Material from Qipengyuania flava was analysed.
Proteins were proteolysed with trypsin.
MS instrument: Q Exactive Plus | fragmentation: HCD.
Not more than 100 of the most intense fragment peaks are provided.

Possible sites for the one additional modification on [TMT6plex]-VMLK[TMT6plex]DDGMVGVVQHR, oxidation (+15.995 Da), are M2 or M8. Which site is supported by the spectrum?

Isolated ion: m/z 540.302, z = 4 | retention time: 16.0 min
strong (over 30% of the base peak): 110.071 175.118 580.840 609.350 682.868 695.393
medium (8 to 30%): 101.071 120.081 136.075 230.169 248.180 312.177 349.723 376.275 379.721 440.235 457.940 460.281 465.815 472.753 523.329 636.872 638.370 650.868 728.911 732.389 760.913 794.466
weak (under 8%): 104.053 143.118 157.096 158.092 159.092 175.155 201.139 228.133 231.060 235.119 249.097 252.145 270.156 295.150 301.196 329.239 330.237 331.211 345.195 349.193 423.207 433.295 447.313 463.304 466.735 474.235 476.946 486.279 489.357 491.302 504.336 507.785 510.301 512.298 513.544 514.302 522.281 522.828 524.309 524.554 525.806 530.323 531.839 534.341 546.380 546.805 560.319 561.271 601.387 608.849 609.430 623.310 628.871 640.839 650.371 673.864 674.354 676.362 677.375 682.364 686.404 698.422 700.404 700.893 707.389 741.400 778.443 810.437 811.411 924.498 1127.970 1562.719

There is a fit between b4(2+) at 465.815, b6(2+) at 580.840 and b7(2+) at 609.350 and M8, and none between b4(2+) at 465.815, b6(2+) at 580.840 and b7(2+) at 609.350 and M2. M8 carries the modification: [TMT6plex]-VMLK[TMT6plex]DDGM[Oxidation]VGVVQHR.

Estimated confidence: almost certain, 99%
What each peak is:
175.118	y1
312.177	y2
440.235	y3
270.156	y4(2+)
638.370	y5
695.393	y6
794.466	y7
329.239	b1
460.281	b2
465.815	b4(2+)
523.329	b5(2+)
580.840	b6(2+)
609.350	b7(2+)
682.868	b8(2+)
760.913	b10(2+)
158.092	y1-NH3
295.150	y2-NH3
423.207	y3-NH3
522.281	y4-NH3
673.864	b8-H2O(2+)
674.354	b8-NH3(2+)
157.096	internal-VG
228.133	internal-VQ
231.060	internal-DD
101.071	Q immonium
104.053	M immonium
110.071	H immonium
230.169	tag ion